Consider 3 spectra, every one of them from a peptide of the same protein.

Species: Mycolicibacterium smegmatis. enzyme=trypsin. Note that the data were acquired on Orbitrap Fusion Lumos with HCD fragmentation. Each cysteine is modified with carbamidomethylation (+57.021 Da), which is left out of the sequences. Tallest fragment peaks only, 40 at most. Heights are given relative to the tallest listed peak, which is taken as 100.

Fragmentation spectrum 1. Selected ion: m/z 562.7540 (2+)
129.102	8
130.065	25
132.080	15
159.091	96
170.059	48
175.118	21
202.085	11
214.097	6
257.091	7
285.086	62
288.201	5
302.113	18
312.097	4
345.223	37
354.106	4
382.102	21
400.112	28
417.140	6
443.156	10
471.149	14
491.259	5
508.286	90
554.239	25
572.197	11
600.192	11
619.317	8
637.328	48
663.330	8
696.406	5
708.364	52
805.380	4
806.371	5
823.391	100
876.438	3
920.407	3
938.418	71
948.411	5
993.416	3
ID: WDDAEYGLR
Conf.: 99%
Peak labels: y7 = 823.391; immonium W = 159.091; y4 = 508.286; y8 = 938.418; y6 = 708.364; y5 = 637.328; y3 = 345.223; parent-NH3²⁺ = 554.239; y1 = 175.118; b2 = 302.113; y5-H2O = 619.317; b3 = 417.140; y4-NH3 = 491.259; y7-NH3 = 806.371; y2 = 288.201; y7-H2O = 805.380; y8-H2O = 920.407

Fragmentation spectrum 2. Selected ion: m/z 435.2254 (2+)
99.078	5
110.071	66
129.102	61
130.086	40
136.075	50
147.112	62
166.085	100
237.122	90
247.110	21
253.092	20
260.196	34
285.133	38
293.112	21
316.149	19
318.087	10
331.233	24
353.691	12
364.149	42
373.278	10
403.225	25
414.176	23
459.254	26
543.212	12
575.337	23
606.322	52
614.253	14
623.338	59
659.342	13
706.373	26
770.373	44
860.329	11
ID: VM(ox)YEALK
Conf.: 95%
Peak labels: y1 = 147.112; y1-H2O = 129.102; y5 = 623.338; immonium Y = 136.075; y6 = 770.373; internal-YEA = 364.149; y1-NH3 = 130.086; y2 = 260.196; y6-CH4SO = 706.373; parent-CH4SO²⁺ = 403.225; y3 = 331.233; b2 = 247.110; b6-CH4SO = 659.342

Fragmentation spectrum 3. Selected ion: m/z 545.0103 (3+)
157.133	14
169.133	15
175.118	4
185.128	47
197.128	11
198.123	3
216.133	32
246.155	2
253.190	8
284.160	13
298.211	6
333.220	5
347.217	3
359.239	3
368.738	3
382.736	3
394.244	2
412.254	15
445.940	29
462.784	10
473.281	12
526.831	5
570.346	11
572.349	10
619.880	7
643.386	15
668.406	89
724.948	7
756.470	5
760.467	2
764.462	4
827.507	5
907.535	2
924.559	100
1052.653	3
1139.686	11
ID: IAIPVSKPAIAVNLAR
Conf.: 99%
Peak labels: y9 = 924.559; y13²⁺ = 668.406; b2 = 185.128; internal-SK = 216.133; y13³⁺ = 445.940; internal-PV-CO = 169.133; y6 = 643.386; internal-PVSK = 412.254; a2 = 157.133; internal-PVS = 284.160; y4 = 473.281; internal-PV = 197.128; y11²⁺ = 570.346; y11 = 1139.686; y5 = 572.349; y9²⁺ = 462.784; y12²⁺ = 619.880; y14²⁺ = 724.948; b3 = 298.211; y7 = 756.470; y8 = 827.507; y10²⁺ = 526.831; y1 = 175.118; internal-SK-H2O = 198.123; y3 = 359.239; y10 = 1052.653; y2 = 246.155; y15²⁺ = 760.467; y9-NH3 = 907.535

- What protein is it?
  Galactofuranosyltransferase GlfT2 (glfT2, A0R628).

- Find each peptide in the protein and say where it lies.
  VMYEALK (250-256), WDDAEYGLR (382-390), IAIPVSKPAIAVNLAR (522-537).

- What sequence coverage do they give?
  32 of 646 amino acid residues (5%).